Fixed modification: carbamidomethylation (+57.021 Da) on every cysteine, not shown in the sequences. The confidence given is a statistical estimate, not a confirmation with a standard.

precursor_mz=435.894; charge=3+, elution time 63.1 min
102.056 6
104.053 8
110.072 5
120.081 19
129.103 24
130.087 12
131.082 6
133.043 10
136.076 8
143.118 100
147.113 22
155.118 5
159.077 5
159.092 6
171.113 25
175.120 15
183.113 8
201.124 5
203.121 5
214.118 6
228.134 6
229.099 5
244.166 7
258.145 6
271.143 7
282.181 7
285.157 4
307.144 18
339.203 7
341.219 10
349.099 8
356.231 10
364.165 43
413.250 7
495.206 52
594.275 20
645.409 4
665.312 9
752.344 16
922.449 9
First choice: GLGGVGLSAVMGCK
Reliability: very high, 99%
Mods: only the fixed ones; Chemical formula: C54H96N16O17S2; Calculated mass: 1304.6581 Da; Cleavages seen: 11 of 13; Measured neutral mass: 1304.660 Da
Fragment ions:
147.113  y1
307.144  y2
364.165  y3
495.206  y4
594.275  y5
665.312  y6
752.344  y7
922.449  y9
171.113  b2
228.134  b3
285.157  b4
129.103  y1-H2O
130.087  y1-NH3
143.118  a2
131.082  int SA-CO
159.077  int SA
183.113  int LS-H2O
201.124  int LS
214.118  int GGV
258.145  int GLS
271.143  int GGVG
349.099  int MGC
104.053  M immonium
133.043  C(cam) immonium

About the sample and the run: The sample derives from Homo sapiens. Sample conditions: material: liver tissue; method: LC-MS/MS, Q Exactive HF. Acquired with HCD fragmentation.